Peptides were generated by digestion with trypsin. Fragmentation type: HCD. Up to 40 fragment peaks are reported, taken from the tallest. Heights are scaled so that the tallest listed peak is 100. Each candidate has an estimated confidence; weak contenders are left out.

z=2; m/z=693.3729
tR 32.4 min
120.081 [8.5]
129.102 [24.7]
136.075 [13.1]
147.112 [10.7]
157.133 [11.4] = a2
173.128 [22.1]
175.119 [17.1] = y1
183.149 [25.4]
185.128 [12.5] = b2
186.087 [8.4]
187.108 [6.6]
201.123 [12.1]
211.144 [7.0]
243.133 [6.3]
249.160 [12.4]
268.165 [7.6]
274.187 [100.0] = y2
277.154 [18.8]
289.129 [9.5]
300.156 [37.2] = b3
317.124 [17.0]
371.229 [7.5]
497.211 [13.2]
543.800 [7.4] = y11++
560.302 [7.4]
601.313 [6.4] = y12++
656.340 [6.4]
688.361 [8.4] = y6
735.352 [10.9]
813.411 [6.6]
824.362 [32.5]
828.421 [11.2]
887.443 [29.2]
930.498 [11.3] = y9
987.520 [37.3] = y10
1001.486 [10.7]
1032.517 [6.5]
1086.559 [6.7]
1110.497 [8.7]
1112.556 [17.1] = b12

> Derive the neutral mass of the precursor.
(m/z − 1.00728) × 2 = 1384.731 Da.

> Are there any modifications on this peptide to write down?
No modifications to list.

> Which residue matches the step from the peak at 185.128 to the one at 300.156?
The step is 115.028; aspartate (D) has residue mass 115.027 and matches it.

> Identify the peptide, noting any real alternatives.
LADVGGGKEVADVR
P(correct): 99%
Also possible: none

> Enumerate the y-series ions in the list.
y1, y2, y6, y9, y10, y11 and y12.

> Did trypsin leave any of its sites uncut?
The peptide has 1, after K8.

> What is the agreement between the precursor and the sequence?
The theoretical value, m/z 693.3728, yields a relative error of +0.1 ppm.